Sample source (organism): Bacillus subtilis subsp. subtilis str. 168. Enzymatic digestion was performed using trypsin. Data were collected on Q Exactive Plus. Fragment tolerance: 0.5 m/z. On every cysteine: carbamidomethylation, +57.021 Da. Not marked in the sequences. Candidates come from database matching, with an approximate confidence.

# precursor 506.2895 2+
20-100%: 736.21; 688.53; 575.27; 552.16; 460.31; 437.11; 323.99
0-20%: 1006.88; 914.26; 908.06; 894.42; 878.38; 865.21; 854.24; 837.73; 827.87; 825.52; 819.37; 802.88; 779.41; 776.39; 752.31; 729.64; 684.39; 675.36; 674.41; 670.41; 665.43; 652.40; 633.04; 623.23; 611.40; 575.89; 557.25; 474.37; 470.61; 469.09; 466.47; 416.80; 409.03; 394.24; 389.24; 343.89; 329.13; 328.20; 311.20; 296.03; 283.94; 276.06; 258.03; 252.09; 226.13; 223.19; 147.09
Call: [-17.0265]-QLVLDAIEK
Match confidence: 99%
Formula: C46H78N10O15 | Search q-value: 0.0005 | From protein: Uncharacterized N-acetyltransferase YvbK (yvbK, O32248) | Neutral mass: 1010.564 Da | Residues the ladder does not order: Q1-L2
Peak assignments:
- 147.09: y1
- 276.06: y2
- 389.24: y3
- 460.31: y4
- 575.27: y5
- 688.53: y6
- 394.24: y7^2+
- 323.99: b3
- 437.11: b4
- 552.16: b5
- 623.23: b6
- 736.21: b7
- 865.21: b8
- 258.03: y2-H2O
- 557.25: y5-H2O
- 670.41: y6-H2O
- 296.03: a3